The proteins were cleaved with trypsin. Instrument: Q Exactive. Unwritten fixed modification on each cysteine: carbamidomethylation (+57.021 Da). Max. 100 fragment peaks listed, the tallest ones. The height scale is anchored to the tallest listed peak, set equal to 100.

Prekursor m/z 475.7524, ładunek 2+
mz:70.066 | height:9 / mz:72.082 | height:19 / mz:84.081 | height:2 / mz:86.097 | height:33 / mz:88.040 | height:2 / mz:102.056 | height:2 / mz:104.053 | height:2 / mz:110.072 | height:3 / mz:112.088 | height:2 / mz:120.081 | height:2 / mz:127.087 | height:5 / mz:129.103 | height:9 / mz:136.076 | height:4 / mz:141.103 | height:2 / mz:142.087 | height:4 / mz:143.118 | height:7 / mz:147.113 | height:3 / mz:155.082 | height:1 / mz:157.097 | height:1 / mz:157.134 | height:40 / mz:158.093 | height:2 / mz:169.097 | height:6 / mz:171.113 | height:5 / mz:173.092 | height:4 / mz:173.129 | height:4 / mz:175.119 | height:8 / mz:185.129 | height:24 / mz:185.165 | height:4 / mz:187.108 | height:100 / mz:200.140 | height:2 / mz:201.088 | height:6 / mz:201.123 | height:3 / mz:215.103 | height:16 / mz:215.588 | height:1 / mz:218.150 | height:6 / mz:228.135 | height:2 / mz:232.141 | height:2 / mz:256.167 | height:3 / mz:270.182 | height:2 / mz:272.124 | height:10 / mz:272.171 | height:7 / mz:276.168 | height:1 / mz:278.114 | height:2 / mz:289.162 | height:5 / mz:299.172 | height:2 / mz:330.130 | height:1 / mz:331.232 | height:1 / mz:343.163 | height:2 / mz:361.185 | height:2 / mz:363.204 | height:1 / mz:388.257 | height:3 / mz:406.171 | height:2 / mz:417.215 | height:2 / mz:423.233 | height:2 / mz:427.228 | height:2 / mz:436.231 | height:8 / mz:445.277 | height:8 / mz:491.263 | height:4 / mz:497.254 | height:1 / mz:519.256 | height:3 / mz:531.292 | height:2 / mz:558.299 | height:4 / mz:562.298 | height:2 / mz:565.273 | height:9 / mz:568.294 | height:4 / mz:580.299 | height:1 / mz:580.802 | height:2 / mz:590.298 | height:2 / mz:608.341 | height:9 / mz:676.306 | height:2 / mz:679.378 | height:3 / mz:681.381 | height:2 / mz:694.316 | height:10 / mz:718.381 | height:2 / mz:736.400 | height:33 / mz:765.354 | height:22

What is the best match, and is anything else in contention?
DVGAYGGLAK (99%)

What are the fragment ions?
147.113 = y1+, 218.150 = y2+, 331.232 = y3+, 388.257 = y4+, 445.277 = y5+, 608.341 = y6+, 679.378 = y7+, 736.400 = y8+, 215.103 = b2+, 272.124 = b3+, 343.163 = b4+, 129.103 = y1-H2O+, 200.140 = y2-H2O+, 201.123 = y2-NH3+, 88.040 = a1+, 187.108 = a2+, 143.118 = internal GL-CO, 157.097 = internal VG, 171.113 = internal GL, 228.135 = internal VGA, 278.114 = internal YGG, 299.172 = internal GGLA, 72.082 = imm. V, 84.081 = imm. K-NH3, 86.097 = imm. L/I, 136.076 = imm. Y
Looks chimeric with: ALAEEFGGR, charge 2, m/z 475.24; its peaks: 175.119 = y1+, 185.129 = b2+, 232.141 = y2+, 256.167 = b3+, 289.162 = y3+, 436.231 = y4+, 565.273 = y5+, 694.316 = y6+, 765.354 = y7+